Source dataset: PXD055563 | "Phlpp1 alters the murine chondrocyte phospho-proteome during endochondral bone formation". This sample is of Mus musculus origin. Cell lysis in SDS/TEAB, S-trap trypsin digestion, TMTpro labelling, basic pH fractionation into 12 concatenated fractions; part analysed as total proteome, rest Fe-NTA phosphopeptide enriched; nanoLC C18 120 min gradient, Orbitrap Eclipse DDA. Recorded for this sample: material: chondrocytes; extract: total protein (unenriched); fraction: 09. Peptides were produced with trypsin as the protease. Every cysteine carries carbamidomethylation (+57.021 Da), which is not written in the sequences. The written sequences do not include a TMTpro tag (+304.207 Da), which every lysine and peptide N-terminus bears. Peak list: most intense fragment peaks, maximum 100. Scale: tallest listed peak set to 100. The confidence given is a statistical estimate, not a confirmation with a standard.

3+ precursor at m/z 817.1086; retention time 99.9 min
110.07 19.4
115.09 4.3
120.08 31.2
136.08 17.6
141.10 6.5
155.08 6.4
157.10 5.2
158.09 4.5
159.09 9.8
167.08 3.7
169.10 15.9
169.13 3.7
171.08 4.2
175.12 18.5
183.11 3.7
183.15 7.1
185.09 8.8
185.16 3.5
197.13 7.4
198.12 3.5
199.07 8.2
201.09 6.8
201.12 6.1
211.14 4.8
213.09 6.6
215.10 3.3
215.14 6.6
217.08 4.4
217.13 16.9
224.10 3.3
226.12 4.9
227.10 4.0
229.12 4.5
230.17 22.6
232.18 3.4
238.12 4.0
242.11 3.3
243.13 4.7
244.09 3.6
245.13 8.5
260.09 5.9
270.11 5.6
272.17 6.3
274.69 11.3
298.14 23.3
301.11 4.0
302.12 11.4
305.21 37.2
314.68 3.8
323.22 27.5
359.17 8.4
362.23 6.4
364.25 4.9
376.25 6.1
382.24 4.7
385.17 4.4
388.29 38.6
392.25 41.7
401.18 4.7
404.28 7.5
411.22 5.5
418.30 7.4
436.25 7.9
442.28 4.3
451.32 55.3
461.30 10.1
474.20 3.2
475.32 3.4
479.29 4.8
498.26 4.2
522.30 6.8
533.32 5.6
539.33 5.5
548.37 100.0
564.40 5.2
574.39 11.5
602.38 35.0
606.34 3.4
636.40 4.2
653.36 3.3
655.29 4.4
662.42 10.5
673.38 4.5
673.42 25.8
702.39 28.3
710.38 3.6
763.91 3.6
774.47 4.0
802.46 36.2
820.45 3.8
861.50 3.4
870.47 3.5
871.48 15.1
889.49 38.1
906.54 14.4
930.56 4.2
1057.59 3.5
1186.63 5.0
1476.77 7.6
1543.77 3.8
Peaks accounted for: 451.32 [y1] | 548.37 [y2] | 274.69 [y2++] | 662.42 [y3] | 906.54 [y5] | 392.25 [b1] | 602.38 [b3] | 673.42 [b4] | 802.46 [b5] | 889.49 [b6] | 1057.59 [b8] | 1186.63 [b9] | 1543.77 [b12] | 871.48 [b6-H2O] | 364.25 [a1] | 461.30 [a2] | 574.39 [a3] | 774.47 [a5] | 861.50 [a6] | 141.10 [int PA-CO] | 157.10 [int SP-CO] | 167.08 [int SP-H2O] | 169.10 [int PA] | 183.15 [int PI-CO] | 185.09 [int SP] | 199.07 [int ES-H2O] | 201.09 [int AE] | 211.14 [int PI] | 213.09 [int DP] | 215.14 [int EL-CO] | 217.08 [int ES] | 217.13 [int PF-CO] | 243.13 [int EL] | 245.13 [int PF] | 298.14 [int PAE] | 359.17 [int PFN] | 385.17 [int AESP] | 411.22 [int PIAE] | 474.20 [int DPFN] | 498.26 [int PIAES] | 655.29 [int PAELED] | 120.08 [F immonium] | 305.21 [tag ion]
Possible identities:
  SPIAESPAELEDPFNPK | 99%
Mods: only the fixed ones
Error: +0.3 ppm
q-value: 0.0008
Observed mass: 2448.304 Da
Order not fixed by the main ion series: P2-I3, P7-A8, L10-D12, P13-F14